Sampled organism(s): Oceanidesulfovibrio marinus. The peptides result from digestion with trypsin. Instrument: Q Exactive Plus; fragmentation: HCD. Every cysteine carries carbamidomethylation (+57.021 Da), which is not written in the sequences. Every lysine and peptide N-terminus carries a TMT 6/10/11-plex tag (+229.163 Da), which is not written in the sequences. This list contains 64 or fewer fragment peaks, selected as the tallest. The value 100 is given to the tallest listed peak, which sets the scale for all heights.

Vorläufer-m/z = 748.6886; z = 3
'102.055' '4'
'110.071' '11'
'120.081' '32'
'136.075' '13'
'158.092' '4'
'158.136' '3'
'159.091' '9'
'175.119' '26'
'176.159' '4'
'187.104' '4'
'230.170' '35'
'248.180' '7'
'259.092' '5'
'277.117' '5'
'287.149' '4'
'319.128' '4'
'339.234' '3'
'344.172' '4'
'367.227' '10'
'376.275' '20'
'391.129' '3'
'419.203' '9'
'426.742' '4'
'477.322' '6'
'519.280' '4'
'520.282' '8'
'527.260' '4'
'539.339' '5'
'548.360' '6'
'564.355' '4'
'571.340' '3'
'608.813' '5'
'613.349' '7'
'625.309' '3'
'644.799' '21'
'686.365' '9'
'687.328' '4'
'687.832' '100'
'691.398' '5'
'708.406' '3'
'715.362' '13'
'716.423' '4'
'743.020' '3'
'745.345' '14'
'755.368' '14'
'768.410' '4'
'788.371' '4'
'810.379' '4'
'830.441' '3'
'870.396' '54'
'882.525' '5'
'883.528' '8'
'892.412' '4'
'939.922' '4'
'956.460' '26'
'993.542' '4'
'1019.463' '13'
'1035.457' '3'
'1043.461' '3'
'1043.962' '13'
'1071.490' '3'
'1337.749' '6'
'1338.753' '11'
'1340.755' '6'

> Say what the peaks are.
175.12 [y1 +R]; 625.31 [y4 +YTW]; 788.37 [y5 +Y]; 956.46 [y7 +PA]; 1071.49 [y8 +D]; 687.83 [y10^2 +FR]; 745.35 [y11^2 +D]; 367.23 [b1 +H]; 527.26 [b2 +C]; 755.37 [b4 +ID]; 870.40 [b5 +D]; 644.80 [b8^2 +FRD]; 810.38 [b11^2 +PAY]; 158.09 [y1-NH3]; 344.17 [y2-NH3]; 339.23 [a1]; 419.20 [int(DFR)]; 110.07 [H immonium]; 120.08 [F immonium]; 136.08 [Y immonium]; 159.09 [W immonium]; 230.17 [cleaved tag]

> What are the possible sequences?
HCIDDFRDPAYYTWR [very strong]

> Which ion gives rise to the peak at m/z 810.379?
The peak at m/z 810.379 is b11^2: the first 11 residues (HCIDDFRDPAY), charge 2+.